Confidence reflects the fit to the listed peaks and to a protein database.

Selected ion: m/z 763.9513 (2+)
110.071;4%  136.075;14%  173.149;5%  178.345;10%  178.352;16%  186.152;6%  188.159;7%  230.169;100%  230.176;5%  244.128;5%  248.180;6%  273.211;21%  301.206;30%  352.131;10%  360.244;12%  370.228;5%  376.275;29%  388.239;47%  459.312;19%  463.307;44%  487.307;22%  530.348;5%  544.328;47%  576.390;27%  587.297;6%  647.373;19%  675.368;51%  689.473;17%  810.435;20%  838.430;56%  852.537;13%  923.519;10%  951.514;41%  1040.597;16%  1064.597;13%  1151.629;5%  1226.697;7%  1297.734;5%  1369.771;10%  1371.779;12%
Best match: [TMT6plex]-ASVGMYLISK[TMT6plex] 99%
Mods: a TMT 6/10/11-plex tag on the N-terminus and a TMT 6/10/11-plex tag on K10 | Intensity explained: 88% | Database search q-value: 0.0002 | Neutral mass: 1525.888 Da | Order not fixed by the main ion series: none
Marked peaks:
110.071;4% [?]  136.075;14% [immonium Y]  173.149;5% [?]  178.345;10% [?]  178.352;16% [?]  186.152;6% [?]  188.159;7% [?]  230.169;100% [whole tag]  230.176;5% [?]  244.128;5% [int(SVG)]  248.180;6% [?]  273.211;21% [a1]  301.206;30% [b1]  352.131;10% [int(GMY)]  360.244;12% [a2]  370.228;5% [b2-H2O]  376.275;29% [y1]  388.239;47% [b2]  459.312;19% [a3]  463.307;44% [y2]  487.307;22% [b3]  530.348;5% [?]  544.328;47% [b4]  576.390;27% [y3]  587.297;6% [?]  647.373;19% [a5]  675.368;51% [b5]  689.473;17% [y4]  810.435;20% [a6]  838.430;56% [b6]  852.537;13% [y5]  923.519;10% [a7]  951.514;41% [b7]  1040.597;16% [y7]  1064.597;13% [b8]  1151.629;5% [b9]  1226.697;7% [y9]  1297.734;5% [?]  1369.771;10% [?]  1371.779;12% [?]

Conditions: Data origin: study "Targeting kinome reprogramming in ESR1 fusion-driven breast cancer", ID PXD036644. Organisms in this study: Homo sapiens and Mus musculus. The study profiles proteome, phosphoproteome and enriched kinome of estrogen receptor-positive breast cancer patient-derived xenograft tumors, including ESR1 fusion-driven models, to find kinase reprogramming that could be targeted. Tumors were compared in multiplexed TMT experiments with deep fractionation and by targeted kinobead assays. Recorded for this sample: material: patient-derived xenograft tumor; clinical group: ER-positive breast cancer; fraction: 04. The digestion used trypsin. Which instrument and fragmentation? LTQ Orbitrap and HCD.